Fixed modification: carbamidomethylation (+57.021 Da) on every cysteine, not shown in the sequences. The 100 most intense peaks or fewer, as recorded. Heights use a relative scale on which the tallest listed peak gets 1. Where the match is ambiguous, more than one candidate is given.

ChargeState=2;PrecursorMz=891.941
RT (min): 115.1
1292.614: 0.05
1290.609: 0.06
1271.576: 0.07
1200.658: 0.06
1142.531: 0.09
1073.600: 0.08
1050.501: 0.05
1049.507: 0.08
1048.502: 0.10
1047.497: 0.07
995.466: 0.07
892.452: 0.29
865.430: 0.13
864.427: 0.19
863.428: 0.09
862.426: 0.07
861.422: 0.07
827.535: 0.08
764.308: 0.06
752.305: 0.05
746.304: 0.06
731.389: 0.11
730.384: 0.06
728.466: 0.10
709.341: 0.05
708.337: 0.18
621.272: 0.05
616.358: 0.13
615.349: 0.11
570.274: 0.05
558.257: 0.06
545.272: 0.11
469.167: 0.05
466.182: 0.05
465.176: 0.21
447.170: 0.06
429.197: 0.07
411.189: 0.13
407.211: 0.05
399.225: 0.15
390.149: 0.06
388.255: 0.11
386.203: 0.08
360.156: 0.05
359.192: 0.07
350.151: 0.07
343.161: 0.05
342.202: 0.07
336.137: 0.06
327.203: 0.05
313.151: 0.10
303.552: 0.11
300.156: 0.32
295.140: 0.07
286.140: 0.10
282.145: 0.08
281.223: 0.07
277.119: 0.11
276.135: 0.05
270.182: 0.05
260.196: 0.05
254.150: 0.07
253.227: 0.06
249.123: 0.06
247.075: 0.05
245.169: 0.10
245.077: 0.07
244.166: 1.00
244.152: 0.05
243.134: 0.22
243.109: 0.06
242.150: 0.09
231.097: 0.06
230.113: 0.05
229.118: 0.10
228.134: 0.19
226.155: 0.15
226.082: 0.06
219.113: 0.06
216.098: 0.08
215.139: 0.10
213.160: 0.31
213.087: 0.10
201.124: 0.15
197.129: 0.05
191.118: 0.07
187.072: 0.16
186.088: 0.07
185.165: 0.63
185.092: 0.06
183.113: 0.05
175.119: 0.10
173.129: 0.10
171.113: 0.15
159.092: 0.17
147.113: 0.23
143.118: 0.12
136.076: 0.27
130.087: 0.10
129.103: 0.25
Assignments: 129.10: y1-18; 130.09: y1-17; 136.08: Y immonium; 147.11: y1; 159.09: W immonium; 185.17: a2; 213.16: b2; 226.16: y2-18; 244.17: y2; 245.17: y2 iso1; 282.15: LEG-18 internal; 300.16: LEG internal; 336.14: FMG internal; 342.20: b3; 359.19: y3; 399.23: b4; 429.20: EGLE internal; 465.18: YWD internal; 466.18: YWD internal iso1; 545.27: y4; 708.34: y5; 709.34: y5 iso1; 864.43: y7; 865.43: y7 iso1; 995.47: y8; 1142.53: y9; 1271.58: y10
Top candidate: VLEGLEFMGVYWDPK, 0.99
Monoisotopic mass: 1781.8698 Da
Bond coverage: 12 of 14
Species: Staphylococcus aureus
Measured neutral mass: 1781.867 Da
Residues whose order the peaks leave open: V1-L2, G9-V10

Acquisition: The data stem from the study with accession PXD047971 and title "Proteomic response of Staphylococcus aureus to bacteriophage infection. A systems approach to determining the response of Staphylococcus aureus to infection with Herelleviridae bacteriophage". The sample was prepared from Staphylococcus aureus. Sample details: strain: SA191REV (sequence type 239); material: cells; medium: LB. Proteolysis: trypsin. The measurements were made on Q Exactive HF.